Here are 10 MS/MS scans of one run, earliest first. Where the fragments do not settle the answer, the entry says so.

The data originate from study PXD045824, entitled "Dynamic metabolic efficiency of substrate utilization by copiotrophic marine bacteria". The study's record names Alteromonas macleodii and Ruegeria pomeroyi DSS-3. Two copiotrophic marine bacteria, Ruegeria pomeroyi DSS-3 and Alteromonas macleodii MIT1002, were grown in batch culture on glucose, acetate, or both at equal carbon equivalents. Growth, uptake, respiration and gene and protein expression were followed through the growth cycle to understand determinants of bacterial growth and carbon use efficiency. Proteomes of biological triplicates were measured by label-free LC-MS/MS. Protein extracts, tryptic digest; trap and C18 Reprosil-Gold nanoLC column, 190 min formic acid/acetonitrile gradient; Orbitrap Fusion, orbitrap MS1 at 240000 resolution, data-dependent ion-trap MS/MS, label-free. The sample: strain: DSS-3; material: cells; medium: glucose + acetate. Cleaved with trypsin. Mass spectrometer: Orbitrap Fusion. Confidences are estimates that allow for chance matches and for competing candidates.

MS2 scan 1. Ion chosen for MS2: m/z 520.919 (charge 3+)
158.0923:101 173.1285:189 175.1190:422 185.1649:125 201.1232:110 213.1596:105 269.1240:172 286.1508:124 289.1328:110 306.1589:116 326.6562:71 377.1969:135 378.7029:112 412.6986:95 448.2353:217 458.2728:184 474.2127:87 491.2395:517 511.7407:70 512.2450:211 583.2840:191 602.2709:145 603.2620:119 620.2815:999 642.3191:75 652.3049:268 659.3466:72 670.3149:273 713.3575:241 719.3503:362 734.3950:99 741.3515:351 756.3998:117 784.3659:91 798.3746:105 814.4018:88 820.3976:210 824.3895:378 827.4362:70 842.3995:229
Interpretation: ERPEASATVENAMR
Reliability: almost certain
Modifications: none
Source protein: Serine protease, subtilase family (SPOA0205, Q5LL24)
Fragment assignments:
158.0923 101 y1-NH3+
173.1285 189 internal-TV-CO
175.1190 422 y1+
185.1649 125 n/a
201.1232 110 internal-TV
213.1596 105 n/a
269.1240 172 b2-NH3+
286.1508 124 b2+
289.1328 110 y2-NH3+
306.1589 116 y2+
326.6562 71 b6-H2O++
377.1969 135 y3+
378.7029 112 n/a
412.6986 95 b8-H2O++
448.2353 217 n/a
458.2728 184 n/a
474.2127 87 y4-NH3+
491.2395 517 y4+
511.7407 70 n/a
512.2450 211 b4+
583.2840 191 b5+
602.2709 145 y5-H2O+
603.2620 119 n/a
620.2815 999 y5+
642.3191 75 a6+
652.3049 268 b6-H2O+
659.3466 72 n/a
670.3149 273 b6+
713.3575 241 a7+
719.3503 362 y6+
734.3950 99 n/a
741.3515 351 b7+
756.3998 117 n/a
784.3659 91 n/a
798.3746 105 n/a
814.4018 88 a8+
820.3976 210 y7+
824.3895 378 b8-H2O+
827.4362 70 n/a
842.3995 229 b8+

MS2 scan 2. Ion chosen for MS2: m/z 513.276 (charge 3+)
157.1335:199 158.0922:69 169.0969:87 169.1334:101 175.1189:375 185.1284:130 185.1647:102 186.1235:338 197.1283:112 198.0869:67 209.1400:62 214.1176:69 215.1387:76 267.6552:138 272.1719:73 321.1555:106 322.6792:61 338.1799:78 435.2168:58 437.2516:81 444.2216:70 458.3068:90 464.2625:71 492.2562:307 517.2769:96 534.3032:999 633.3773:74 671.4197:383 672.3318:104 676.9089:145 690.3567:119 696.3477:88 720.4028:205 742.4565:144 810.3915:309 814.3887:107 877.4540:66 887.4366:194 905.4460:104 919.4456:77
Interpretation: TRYAPTQSVPVYR
Reliability: almost certain
Modifications: none
Source protein: Hint domain-containing protein (SPO2693, Q5LQ03)
Fragment assignments:
157.1335 199 n/a
158.0922 69 y1-NH3+
169.0969 87 internal-AP
169.1334 101 internal-VP-CO
175.1189 375 y1+
185.1284 130 n/a
185.1647 102 n/a
186.1235 338 n/a
197.1283 112 internal-VP
198.0869 67 n/a
209.1400 62 n/a
214.1176 69 n/a
215.1387 76 n/a
267.6552 138 y4++
272.1719 73 n/a
321.1555 106 y2-NH3+
322.6792 61 n/a
338.1799 78 y2+
435.2168 58 n/a
437.2516 81 y3+
444.2216 70 b8-H2O++
458.3068 90 n/a
464.2625 71 a4+
492.2562 307 b4+
517.2769 96 y4-NH3+
534.3032 999 y4+
633.3773 74 y5+
671.4197 383 n/a
672.3318 104 n/a
676.9089 145 n/a
690.3567 119 b6+
696.3477 88 n/a
720.4028 205 y6+
742.4565 144 n/a
810.3915 309 n/a
814.3887 107 n/a
877.4540 66 a8+
887.4366 194 b8-H2O+
905.4460 104 b8+
919.4456 77 n/a

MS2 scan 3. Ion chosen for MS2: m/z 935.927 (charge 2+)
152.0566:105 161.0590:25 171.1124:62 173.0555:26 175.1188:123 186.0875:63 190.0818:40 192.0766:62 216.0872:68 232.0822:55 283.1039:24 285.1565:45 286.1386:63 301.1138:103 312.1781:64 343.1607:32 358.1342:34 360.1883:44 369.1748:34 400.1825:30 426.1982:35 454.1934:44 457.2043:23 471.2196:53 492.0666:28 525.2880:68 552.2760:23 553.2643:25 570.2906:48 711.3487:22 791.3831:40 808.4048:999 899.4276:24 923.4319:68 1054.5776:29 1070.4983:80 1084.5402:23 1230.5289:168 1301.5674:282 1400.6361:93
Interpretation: GLDGQVAC(cam)FDPGENVHR
Reliability: almost certain
Modifications: carbamidomethylation on C8
Source protein: N5-carboxyaminoimidazole ribonucleotide synthase (purK, Q5LV10)
Fragment assignments:
152.0566 105 n/a
161.0590 25 n/a
171.1124 62 b2+
173.0555 26 internal-DG
175.1188 123 y1+
186.0875 63 internal-GQ
190.0818 40 n/a
192.0766 62 n/a
216.0872 68 n/a
232.0822 55 n/a
283.1039 24 n/a
285.1565 45 internal-GQV
286.1386 63 b3+
301.1138 103 internal-DGQ
312.1781 64 y2+
343.1607 32 b4+
358.1342 34 n/a
360.1883 44 n/a
369.1748 34 n/a
400.1825 30 internal-DGQV
426.1982 35 n/a
454.1934 44 b5-NH3+
457.2043 23 n/a
471.2196 53 b5+
492.0666 28 n/a
525.2880 68 y4+
552.2760 23 b6-H2O+
553.2643 25 b6-NH3+
570.2906 48 b6+
711.3487 22 y6+
791.3831 40 y7-NH3+
808.4048 999 y7+
899.4276 24 n/a
923.4319 68 y8+
1054.5776 29 n/a
1070.4983 80 y9+
1084.5402 23 n/a
1230.5289 168 y10+
1301.5674 282 y11+
1400.6361 93 y12+

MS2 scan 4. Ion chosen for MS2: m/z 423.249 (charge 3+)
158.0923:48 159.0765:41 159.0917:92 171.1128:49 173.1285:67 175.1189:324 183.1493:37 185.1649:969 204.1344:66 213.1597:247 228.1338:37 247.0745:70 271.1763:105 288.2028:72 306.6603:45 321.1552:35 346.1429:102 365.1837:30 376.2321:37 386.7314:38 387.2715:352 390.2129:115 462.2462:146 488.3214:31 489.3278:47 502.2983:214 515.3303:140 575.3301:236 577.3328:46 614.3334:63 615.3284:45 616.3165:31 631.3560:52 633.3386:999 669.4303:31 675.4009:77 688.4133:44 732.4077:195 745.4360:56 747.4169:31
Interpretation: VIGAGGGAGPVTRR
Reliability: about even
Fragment assignments:
158.0923 48 y1-NH3+
159.0765 41 n/a
159.0917 92 n/a
171.1128 49 n/a
173.1285 67 n/a
175.1189 324 y1+
183.1493 37 n/a
185.1649 969 a2+
204.1344 66 n/a
213.1597 247 b2+
228.1338 37 n/a
247.0745 70 n/a
271.1763 105 n/a
288.2028 72 n/a
306.6603 45 n/a
321.1552 35 n/a
346.1429 102 n/a
365.1837 30 n/a
376.2321 37 n/a
386.7314 38 n/a
387.2715 352 n/a
390.2129 115 n/a
462.2462 146 n/a
488.3214 31 n/a
489.3278 47 n/a
502.2983 214 n/a
515.3303 140 n/a
575.3301 236 n/a
577.3328 46 n/a
614.3334 63 n/a
615.3284 45 n/a
616.3165 31 n/a
631.3560 52 n/a
633.3386 999 n/a
669.4303 31 n/a
675.4009 77 n/a
688.4133 44 n/a
732.4077 195 n/a
745.4360 56 n/a
747.4169 31 n/a
Looks chimeric with: LVMDVIR [z=2] - y2+ 288.2028, y3+ 387.2715, y4+ 502.2983, y5+ 633.3386, y6+ 732.4077

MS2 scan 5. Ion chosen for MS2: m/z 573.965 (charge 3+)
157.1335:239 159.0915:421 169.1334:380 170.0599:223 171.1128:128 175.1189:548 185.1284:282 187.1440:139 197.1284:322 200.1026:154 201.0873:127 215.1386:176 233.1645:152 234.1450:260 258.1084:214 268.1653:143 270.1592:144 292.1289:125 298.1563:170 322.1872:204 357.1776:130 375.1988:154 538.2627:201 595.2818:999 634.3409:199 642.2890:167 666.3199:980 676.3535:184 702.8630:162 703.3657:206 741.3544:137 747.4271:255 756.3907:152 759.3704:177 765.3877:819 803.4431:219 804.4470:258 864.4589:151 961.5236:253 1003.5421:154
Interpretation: LAQEVSMPVVAGYAER
Reliability: almost certain
Modifications: none
Source protein: Penicillin-binding protein 1A (mrca, Q5LQA6)
Fragment assignments:
157.1335 239 a2+
159.0915 421 n/a
169.1334 380 internal-PV-CO
170.0599 223 n/a
171.1128 128 internal-VA
175.1189 548 y1+
185.1284 282 b2+
187.1440 139 n/a
197.1284 322 internal-PV
200.1026 154 internal-AQ
201.0873 127 internal-AE
215.1386 176 n/a
233.1645 152 n/a
234.1450 260 n/a
258.1084 214 internal-QE
268.1653 143 n/a
270.1592 144 n/a
292.1289 125 internal-AGY
298.1563 170 n/a
322.1872 204 n/a
357.1776 130 internal-QEV
375.1988 154 y3+
538.2627 201 y4+
595.2818 999 y5+
634.3409 199 n/a
642.2890 167 n/a
666.3199 980 y6+
676.3535 184 n/a
702.8630 162 n/a
703.3657 206 n/a
741.3544 137 b7-H2O+
747.4271 255 n/a
756.3907 152 n/a
759.3704 177 b7+
765.3877 819 y7+
803.4431 219 n/a
804.4470 258 n/a
864.4589 151 y8+
961.5236 253 n/a
1003.5421 154 n/a

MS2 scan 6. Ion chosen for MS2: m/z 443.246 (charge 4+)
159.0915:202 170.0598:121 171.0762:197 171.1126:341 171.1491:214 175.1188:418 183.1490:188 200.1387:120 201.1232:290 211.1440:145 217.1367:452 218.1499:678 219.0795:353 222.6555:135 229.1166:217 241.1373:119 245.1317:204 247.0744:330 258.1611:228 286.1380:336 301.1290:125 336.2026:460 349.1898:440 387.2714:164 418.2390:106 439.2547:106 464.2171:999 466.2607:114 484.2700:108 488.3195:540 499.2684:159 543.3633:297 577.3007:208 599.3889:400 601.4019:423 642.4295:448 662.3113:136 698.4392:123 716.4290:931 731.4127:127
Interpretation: VVHYKPLLDGAIDMAK
Reliability: highly likely
Modifications: none
Source protein: Propionate--CoA ligase (prpE, Q5LPB4)
Fragment assignments:
159.0915 202 n/a
170.0598 121 n/a
171.0762 197 n/a
171.1126 341 n/a
171.1491 214 a2+
175.1188 418 n/a
183.1490 188 n/a
200.1387 120 y2-H2O+
201.1232 290 y2-NH3+
211.1440 145 n/a
217.1367 452 n/a
218.1499 678 y2+
219.0795 353 n/a
222.6555 135 n/a
229.1166 217 n/a
241.1373 119 n/a
245.1317 204 n/a
247.0744 330 n/a
258.1611 228 n/a
286.1380 336 internal-LDG
301.1290 125 n/a
336.2026 460 b3+
349.1898 440 y3+
387.2714 164 n/a
418.2390 106 n/a
439.2547 106 internal-PLLD
464.2171 999 y4+
466.2607 114 n/a
484.2700 108 n/a
488.3195 540 n/a
499.2684 159 b4+
543.3633 297 n/a
577.3007 208 y5+
599.3889 400 n/a
601.4019 423 n/a
642.4295 448 n/a
662.3113 136 n/a
698.4392 123 n/a
716.4290 931 n/a
731.4127 127 n/a

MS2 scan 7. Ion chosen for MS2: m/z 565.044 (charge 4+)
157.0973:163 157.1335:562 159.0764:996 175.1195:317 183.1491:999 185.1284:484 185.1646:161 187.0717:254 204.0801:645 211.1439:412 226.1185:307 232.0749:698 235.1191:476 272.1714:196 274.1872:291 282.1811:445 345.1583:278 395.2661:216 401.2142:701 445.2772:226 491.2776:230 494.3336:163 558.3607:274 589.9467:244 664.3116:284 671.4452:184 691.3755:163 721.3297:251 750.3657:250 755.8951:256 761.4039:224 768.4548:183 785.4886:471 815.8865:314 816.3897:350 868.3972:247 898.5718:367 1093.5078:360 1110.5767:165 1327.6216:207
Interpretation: DAPIAIVLHPHPQFGGTMNNK
Reliability: highly likely
Modifications: none
Source protein: Xaa-Pro dipeptidyl-peptidase-like domain-containing protein (SPO2026, Q5LRU8)
Fragment assignments:
157.0973 163 n/a
157.1335 562 n/a
159.0764 996 a2+
175.1195 317 n/a
183.1491 999 n/a
185.1284 484 n/a
185.1646 161 n/a
187.0717 254 b2+
204.0801 645 n/a
211.1439 412 n/a
226.1185 307 n/a
232.0749 698 n/a
235.1191 476 n/a
272.1714 196 n/a
274.1872 291 n/a
282.1811 445 n/a
345.1583 278 n/a
395.2661 216 n/a
401.2142 701 n/a
445.2772 226 n/a
491.2776 230 n/a
494.3336 163 n/a
558.3607 274 n/a
589.9467 244 n/a
664.3116 284 y6+
671.4452 184 n/a
691.3755 163 n/a
721.3297 251 y7+
750.3657 250 n/a
755.8951 256 n/a
761.4039 224 n/a
768.4548 183 n/a
785.4886 471 n/a
815.8865 314 n/a
816.3897 350 n/a
868.3972 247 y8+
898.5718 367 n/a
1093.5078 360 y10+
1110.5767 165 n/a
1327.6216 207 y12+

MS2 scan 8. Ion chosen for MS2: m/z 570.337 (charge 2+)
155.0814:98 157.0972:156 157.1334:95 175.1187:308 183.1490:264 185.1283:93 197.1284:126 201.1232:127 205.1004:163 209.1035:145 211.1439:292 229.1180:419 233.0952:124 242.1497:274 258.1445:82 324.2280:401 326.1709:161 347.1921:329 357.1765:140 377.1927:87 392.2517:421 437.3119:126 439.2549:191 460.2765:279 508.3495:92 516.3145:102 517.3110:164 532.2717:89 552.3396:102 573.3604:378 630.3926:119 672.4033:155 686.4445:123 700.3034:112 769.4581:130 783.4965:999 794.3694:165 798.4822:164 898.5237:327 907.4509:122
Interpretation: GALDPILIAEK
Reliability: almost certain
Modifications: none
Source protein: Pyruvate ferredoxin/flavodoxin oxidoreductase family protein (SPO1873, Q5LS95)
Fragment assignments:
155.0814 98 n/a
157.0972 156 n/a
157.1334 95 internal-AL-CO
175.1187 308 n/a
183.1490 264 internal-PI-CO
185.1283 93 internal-AL
197.1284 126 n/a
201.1232 127 internal-LD-CO
205.1004 163 n/a
209.1035 145 n/a
211.1439 292 internal-PI
229.1180 419 internal-LD
233.0952 124 n/a
242.1497 274 b3+
258.1445 82 y2-H2O+
324.2280 401 internal-PIL
326.1709 161 internal-LDP
347.1921 329 y3+
357.1765 140 b4+
377.1927 87 n/a
392.2517 421 y7++
437.3119 126 internal-PILI
439.2549 191 internal-LDPI
460.2765 279 y4+
508.3495 92 internal-PILIA
516.3145 102 n/a
517.3110 164 n/a
532.2717 89 n/a
552.3396 102 n/a
573.3604 378 y5+
630.3926 119 n/a
672.4033 155 n/a
686.4445 123 y6+
700.3034 112 n/a
769.4581 130 n/a
783.4965 999 y7+
794.3694 165 n/a
798.4822 164 n/a
898.5237 327 y8+
907.4509 122 n/a
Looks chimeric with: HATQFDVDPALALASR [z=3] - y1+ 175.1187, b2+ 209.1035, y5+ 517.3110, y6+ 630.3926, b6+ 700.3034, y8+ 798.4822

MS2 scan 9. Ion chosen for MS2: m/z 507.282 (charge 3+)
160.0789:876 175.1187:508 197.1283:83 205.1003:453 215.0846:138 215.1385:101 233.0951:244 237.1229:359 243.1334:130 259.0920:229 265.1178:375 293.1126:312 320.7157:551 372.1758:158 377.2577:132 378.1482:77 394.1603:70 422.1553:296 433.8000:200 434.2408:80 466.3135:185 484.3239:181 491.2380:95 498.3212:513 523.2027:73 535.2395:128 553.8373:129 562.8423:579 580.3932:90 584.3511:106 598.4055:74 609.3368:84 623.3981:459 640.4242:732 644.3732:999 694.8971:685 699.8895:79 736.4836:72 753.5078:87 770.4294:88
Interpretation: MTYEELIPVIRR
Reliability: almost certain
Modifications: none
Source protein: 3'(2'),5'-bisphosphate nucleotidase CysQ (cysQ, Q5LWI1)
Fragment assignments:
160.0789 876 n/a
175.1187 508 y1+
197.1283 83 internal-PV
205.1003 453 a2+
215.0846 138 b2-H2O+
215.1385 101 internal-EL-CO
233.0951 244 b2+
237.1229 359 internal-TY-CO
243.1334 130 internal-EL
259.0920 229 internal-EE
265.1178 375 internal-TY
293.1126 312 internal-YE
320.7157 551 y5++
372.1758 158 internal-EEL
377.2577 132 y6++
378.1482 77 b3-H2O+
394.1603 70 internal-TYE
422.1553 296 internal-YEE
433.8000 200 y7++
434.2408 80 n/a
466.3135 185 internal-PVIR
484.3239 181 n/a
491.2380 95 n/a
498.3212 513 y8++
523.2027 73 internal-TYEE
535.2395 128 internal-YEEL
553.8373 129 y9-H2O++
562.8423 579 y9++
580.3932 90 n/a
584.3511 106 n/a
598.4055 74 n/a
609.3368 84 n/a
623.3981 459 y5-NH3+
640.4242 732 y5+
644.3732 999 y10++
694.8971 685 y11++
699.8895 79 n/a
736.4836 72 y6-NH3+
753.5078 87 y6+
770.4294 88 n/a

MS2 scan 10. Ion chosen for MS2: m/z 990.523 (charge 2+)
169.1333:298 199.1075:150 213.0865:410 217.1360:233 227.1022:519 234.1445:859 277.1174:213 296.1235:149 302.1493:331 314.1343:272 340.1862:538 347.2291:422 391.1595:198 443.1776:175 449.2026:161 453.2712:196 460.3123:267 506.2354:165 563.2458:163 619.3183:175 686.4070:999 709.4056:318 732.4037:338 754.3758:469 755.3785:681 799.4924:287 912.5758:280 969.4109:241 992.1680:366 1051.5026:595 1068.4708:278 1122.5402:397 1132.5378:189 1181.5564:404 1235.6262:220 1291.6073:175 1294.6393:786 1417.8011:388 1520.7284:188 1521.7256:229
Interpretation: ATFENPGDHVLLPEIISK
Reliability: almost certain
Modifications: none
Source protein: Glutamate/glutamine/aspartate/asparagine ABC transporter, periplasmic substrate-binding protein (SPO0519, Q5LW24)
Fragment assignments:
169.1333 298 n/a
199.1075 150 internal-PE-CO
213.0865 410 n/a
217.1360 233 n/a
227.1022 519 internal-PE
234.1445 859 y2+
277.1174 213 internal-FE
296.1235 149 n/a
302.1493 331 b3-H2O+
314.1343 272 n/a
340.1862 538 internal-LPE
347.2291 422 y3+
391.1595 198 internal-FEN
443.1776 175 n/a
449.2026 161 b4+
453.2712 196 internal-LLPE
460.3123 267 y4+
506.2354 165 internal-PGDHV
563.2458 163 b5+
619.3183 175 internal-PGDHVL
686.4070 999 y6+
709.4056 318 y13++
732.4037 338 n/a
754.3758 469 n/a
755.3785 681 n/a
799.4924 287 y7+
912.5758 280 y8+
969.4109 241 b9+
992.1680 366 n/a
1051.5026 595 n/a
1068.4708 278 b10+
1122.5402 397 n/a
1132.5378 189 n/a
1181.5564 404 b11+
1235.6262 220 n/a
1291.6073 175 n/a
1294.6393 786 b12+
1417.8011 388 y13+
1520.7284 188 b14+
1521.7256 229 b14+ isotope